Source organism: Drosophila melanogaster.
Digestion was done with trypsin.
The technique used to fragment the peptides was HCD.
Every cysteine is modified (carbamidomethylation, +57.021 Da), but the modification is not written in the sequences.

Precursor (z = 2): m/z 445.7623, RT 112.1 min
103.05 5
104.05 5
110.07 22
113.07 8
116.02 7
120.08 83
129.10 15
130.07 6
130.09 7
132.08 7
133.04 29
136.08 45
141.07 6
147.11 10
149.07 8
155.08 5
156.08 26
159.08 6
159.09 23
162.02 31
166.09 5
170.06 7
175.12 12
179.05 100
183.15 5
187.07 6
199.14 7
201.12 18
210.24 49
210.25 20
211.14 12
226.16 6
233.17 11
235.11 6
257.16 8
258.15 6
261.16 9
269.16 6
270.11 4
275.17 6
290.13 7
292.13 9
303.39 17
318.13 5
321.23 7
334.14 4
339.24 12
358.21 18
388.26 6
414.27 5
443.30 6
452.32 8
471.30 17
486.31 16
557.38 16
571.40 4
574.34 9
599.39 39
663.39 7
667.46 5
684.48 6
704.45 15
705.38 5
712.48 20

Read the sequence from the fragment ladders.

The precursor appears at m/z 445.7623 with charge 2+; its neutral mass is 889.510 Da.

b ions in order from the N-terminus, measured from a proton (1.007):
b2 226.16: +225.15 = perhaps K + P (order unknown)
b3 339.24: +113.08 = L/I
b4 486.31: +147.07 = F
b5 599.39: +113.08 = L/I
b6 712.48: +113.09 = L/I
Beyond the last b ion, up to the whole peptide (MH+, less water): 160.03 = C(+57.02)

What the steps support is <gap 225.15>LFLLC; they leave the rest open. L is written for L/I.

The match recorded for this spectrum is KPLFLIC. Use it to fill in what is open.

Gap 225.15 -> KP (225.148)
Its calculated mass is 889.510 Da, and the precursor gives 889.510.

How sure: 0.98
Identified fragments: {"y1": 179.05, "imm(F)": 120.08, "b5": 599.39, "imm(C(cam))": 133.04, "b6": 712.48, "internal PLF": 358.21, "internal PLFL": 471.30, "b4": 486.31, "b3": 339.24, "y2": 292.13, "b3-H2O": 321.23, "b2": 226.16, "a6": 684.48, "a5": 571.40}